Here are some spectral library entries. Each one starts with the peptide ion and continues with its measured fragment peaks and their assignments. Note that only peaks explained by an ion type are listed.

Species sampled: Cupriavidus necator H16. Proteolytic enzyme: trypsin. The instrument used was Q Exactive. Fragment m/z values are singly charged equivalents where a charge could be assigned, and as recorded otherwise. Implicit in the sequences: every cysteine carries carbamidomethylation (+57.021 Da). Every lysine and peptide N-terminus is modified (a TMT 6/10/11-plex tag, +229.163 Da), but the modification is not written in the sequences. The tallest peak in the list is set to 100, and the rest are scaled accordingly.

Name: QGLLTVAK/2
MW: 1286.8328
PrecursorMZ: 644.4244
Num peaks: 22
101.072 2 Imm-Q
230.171 48 tag ion
330.235 8 a1
358.230 13 b1
376.277 24 y1
415.252 10 b2
447.314 13 y2
500.342 6 a3
528.336 15 b3
546.383 7 y3
613.427 2 a4
641.420 9 b4
647.430 11 y4
724.458 2 b5-H2O
742.466 8 b5
760.514 8 y5
823.524 2 b6-H2O
841.537 6 b6
873.597 2 y6
912.573 4 b7
930.623 8 y7
1287.839 100 parent
Estimated confidence: 99%

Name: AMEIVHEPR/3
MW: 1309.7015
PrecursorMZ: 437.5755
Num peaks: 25
102.056 14 Imm-E
110.072 65 Imm-H
112.088 10 Imm-R-NH3
158.093 12 y1-NH3
175.120 55 y1
230.171 55 tag ion
237.136 6 internal-VH
239.115 6 internal-HE-CO
249.099 6 internal-HE-H2O
255.146 14 y2-NH3
267.111 17 internal-HE
272.173 89 y2
273.214 5 a1
301.209 21 b1
366.179 8 internal-VHE
401.215 12 y3
404.255 5 a2
432.250 25 b2
533.297 20 a3
538.275 78 y4
561.292 100 b3
637.343 18 y5
646.381 10 a4
674.376 34 b4
773.444 9 b5
Estimated confidence: 99%

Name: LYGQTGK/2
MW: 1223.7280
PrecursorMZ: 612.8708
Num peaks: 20
101.072 1 Imm-Q
136.077 3 Imm-Y
230.172 50 tag ion
315.261 13 a1
343.256 19 b1
376.278 7 y1
433.299 8 y2
478.326 2 a2
506.320 7 b2
534.347 9 y3
563.342 3 b3
645.380 1 y4-NH3
662.408 2 y4
663.407 3 a4
691.399 6 b4
719.427 11 y5
792.447 2 b5
849.467 1 b6
882.491 16 y6
1224.742 100 parent
Estimated confidence: 99%

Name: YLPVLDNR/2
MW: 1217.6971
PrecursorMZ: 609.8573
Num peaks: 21
112.088 7 Imm-R-NH3
136.077 5 Imm-Y
158.093 8 y1-NH3
175.120 26 y1
230.172 100 tag ion
272.137 26 y2-NH3
289.164 100 y2
310.214 5 internal-LPV
365.241 15 a1
393.236 49 b1
425.242 6 internal-PVLD
478.325 8 a2
506.320 42 b2
674.447 4 a4
696.369 4 y6-NH3
702.441 16 b4
713.397 19 y6
815.526 4 b5
826.482 8 y7
930.553 17 b6
1218.707 44 parent
Estimated confidence: 99%